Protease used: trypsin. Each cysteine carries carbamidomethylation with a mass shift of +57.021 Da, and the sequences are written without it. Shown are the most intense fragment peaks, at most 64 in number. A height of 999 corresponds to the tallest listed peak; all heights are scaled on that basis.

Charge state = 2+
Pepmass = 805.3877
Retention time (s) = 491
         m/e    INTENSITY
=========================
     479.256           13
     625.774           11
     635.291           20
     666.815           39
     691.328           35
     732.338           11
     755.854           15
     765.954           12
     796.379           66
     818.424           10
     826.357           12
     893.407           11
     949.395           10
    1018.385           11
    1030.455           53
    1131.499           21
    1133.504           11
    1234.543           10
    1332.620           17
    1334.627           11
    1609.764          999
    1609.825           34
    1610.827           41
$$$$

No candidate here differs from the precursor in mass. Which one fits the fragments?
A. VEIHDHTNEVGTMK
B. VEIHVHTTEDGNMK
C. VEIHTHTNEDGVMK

Best fit: C

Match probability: 0.99
Identified fragments: 893.407 y8 | 1030.455 y9 | 1131.499 y10 | 691.328 y12(2+) | 755.854 y13(2+) | 479.256 b4 | 818.424 b7 | 1332.620 b12 | 666.815 b12(2+) | 732.338 b13(2+) | 625.774 y11-H2O(2+) | 796.379 p-H2O(2+) | 1609.764 p